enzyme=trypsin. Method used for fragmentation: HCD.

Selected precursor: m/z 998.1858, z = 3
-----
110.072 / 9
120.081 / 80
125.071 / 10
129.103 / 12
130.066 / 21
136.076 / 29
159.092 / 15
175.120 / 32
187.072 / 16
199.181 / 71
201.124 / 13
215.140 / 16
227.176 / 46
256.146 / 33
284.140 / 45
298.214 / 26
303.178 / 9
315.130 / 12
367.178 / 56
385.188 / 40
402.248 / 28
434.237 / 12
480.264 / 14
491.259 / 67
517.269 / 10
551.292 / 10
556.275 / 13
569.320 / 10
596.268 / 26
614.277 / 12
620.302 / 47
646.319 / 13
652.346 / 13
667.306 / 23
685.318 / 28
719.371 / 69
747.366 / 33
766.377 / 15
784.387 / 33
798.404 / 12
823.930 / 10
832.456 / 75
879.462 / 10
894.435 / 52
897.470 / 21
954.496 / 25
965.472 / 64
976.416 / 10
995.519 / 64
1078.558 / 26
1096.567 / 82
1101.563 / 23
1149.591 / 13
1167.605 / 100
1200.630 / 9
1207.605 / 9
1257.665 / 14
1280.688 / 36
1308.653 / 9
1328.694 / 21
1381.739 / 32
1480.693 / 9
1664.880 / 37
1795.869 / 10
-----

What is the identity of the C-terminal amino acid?
Arginine, R.

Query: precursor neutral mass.
Neutral mass: 2991.536 Da; formula: (m/z − 1.00728) × 3.

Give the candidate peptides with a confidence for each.
EVGEQAAVLGFVGAPWTIATYIVEGGTTR
Conf.: confident
Alternatives: none found

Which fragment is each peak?
mz,ion
120.081,immonium F
136.076,immonium Y
159.092,immonium W
175.120,y1
187.072,int GE
201.124,a2
215.140,int TI
256.146,int PW-CO
284.140,int PW
315.130,int GEQ
367.178,int PWT-H2O
385.188,int PWT
434.237,y4
491.259,y5
596.268,b6-H2O
614.277,b6
620.302,y6
667.306,b7-H2O
685.318,b7
719.371,y7
766.377,b8-H2O
784.387,b8
823.930,y15-H2O++
832.456,y8
879.462,b9-H2O
897.470,b9
954.496,b10
995.519,y9
1078.558,y10-H2O
1096.567,y10
1101.563,b11
1149.591,y11-H2O
1167.605,y11
1200.630,b12
1280.688,y12
1328.694,b14
1381.739,y13
1664.880,y15

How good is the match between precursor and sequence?
Expected m/z 998.1853; deviation +0.5 ppm.

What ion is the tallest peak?
m/z 1167.605 corresponds to y11, i.e. the last 11 residues (ATYIVEGGTTR), charge 1+.

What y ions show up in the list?
y1, y4, y5, y6, y7, y8, y9, y10, y11, y12, y13 and y15.